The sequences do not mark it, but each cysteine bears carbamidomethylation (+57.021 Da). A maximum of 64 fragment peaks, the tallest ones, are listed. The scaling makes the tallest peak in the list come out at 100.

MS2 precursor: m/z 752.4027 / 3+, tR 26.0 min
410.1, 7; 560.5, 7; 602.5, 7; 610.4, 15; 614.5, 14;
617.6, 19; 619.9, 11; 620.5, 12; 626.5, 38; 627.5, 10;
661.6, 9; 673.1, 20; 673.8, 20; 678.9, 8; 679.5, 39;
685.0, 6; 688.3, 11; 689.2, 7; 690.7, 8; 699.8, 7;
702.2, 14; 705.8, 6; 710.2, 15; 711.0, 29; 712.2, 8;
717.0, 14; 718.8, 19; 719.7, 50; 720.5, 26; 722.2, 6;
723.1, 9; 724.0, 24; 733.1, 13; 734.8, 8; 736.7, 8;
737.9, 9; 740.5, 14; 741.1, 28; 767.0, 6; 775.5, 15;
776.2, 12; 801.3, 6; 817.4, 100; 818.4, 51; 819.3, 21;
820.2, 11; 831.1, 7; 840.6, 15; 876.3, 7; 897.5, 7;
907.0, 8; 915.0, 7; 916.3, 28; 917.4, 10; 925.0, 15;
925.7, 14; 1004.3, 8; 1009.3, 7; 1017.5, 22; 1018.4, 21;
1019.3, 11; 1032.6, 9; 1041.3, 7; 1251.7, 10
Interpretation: GYWGNKIGKPHTVPCKVTGR, 99%
PTMs: only the fixed ones; Elemental formula: C101H159N31O26S; Calculated monoisotopic mass: 2254.1793 Da; Cleavages seen: 10 of 19; Measured neutral mass: 2254.186 Da; Residues whose order the peaks leave open: G1-Y2, G4-K6, P10-H11, P14-G19
Peak assignments:
410.1 b7++
619.9 b11++
626.5 y11++
679.5 y18+++
688.3 b6-H2O
690.7 y12++
711.0 b13-H2O++
718.8 y13++
719.7 b13++
775.5 y14++
801.3 b7-H2O
817.4 y7
818.4 y7 isotope
876.3 b8
916.3 y8
917.4 y8 isotope
925.0 y17++
1017.5 y9
1041.3 b19++
1251.7 y11

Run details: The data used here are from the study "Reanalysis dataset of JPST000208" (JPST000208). The sample derives from Homo sapiens. Conditions of this sample: material: cultured cells; health: colorectal cancer; mixed cell lines: SW480 (non-metastatic) and SW620 (metastatic). Enzyme used for proteolysis: trypsin. The mass spectrometer was LTQ Orbitrap Velos. Expect fragment mass errors of up to 0.5 m/z.